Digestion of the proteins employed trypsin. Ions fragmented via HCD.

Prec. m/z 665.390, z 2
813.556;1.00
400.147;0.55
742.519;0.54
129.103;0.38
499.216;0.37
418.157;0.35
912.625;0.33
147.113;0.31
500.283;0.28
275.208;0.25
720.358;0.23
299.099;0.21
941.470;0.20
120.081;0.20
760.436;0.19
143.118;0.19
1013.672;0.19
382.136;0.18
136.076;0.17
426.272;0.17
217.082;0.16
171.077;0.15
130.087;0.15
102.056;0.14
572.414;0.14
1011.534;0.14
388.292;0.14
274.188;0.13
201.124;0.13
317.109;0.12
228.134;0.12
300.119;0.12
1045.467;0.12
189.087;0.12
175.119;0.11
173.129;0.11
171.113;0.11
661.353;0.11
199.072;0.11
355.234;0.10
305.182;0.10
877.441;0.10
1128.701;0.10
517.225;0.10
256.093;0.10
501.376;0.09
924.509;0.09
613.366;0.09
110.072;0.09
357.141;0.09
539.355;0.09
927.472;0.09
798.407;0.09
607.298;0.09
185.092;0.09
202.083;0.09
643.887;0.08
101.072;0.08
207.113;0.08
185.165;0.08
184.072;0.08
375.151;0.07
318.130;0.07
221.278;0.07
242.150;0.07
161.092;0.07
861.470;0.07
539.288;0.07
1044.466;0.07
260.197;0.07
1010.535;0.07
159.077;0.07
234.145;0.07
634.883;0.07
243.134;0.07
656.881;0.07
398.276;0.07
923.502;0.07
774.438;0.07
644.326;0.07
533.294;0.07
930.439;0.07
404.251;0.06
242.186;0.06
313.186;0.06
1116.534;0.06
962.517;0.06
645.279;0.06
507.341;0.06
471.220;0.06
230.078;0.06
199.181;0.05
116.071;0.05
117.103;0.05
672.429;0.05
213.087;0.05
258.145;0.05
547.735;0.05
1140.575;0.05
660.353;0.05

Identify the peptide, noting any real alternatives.
(carb)-GTDTVAGLALIKK
Confidence: secure, 99%

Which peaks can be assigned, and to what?
y1+ (147.11), y2+ (275.21), y3+ (388.29), y4+ (501.38), y5+ (572.41), y7+ (742.52), y8+ (813.56), y9+ (912.63), y10+ (1013.67), y10++ (507.34), y11+ (1128.70), b2+ (202.08), b3+ (317.11), b4+ (418.16), b5+ (517.23), b7+ (645.28), y1-H2O+ (129.10), y1-NH3+ (130.09), b2-H2O+ (184.07), b3-H2O+ (299.10), b4-H2O+ (400.15), b5-H2O+ (499.22), precursor-NH3++ (656.88), int. VAG (228.13), int. AGL (242.15), int. TDT-H2O (300.12), int. AGLA (313.19), int. TDT (318.13), int. GLAL (355.23)

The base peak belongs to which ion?
The annotation at m/z 813.556 is y8+, which stands for the last 8 residues (AGLALIKK), charge 1+.

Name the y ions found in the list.
y1, y2, y3, y4, y5, y7, y8, y9, y10 and y11.

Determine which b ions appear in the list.
b2, b3, b4, b5 and b7.

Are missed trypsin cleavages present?
1, on the C-terminal side of K12.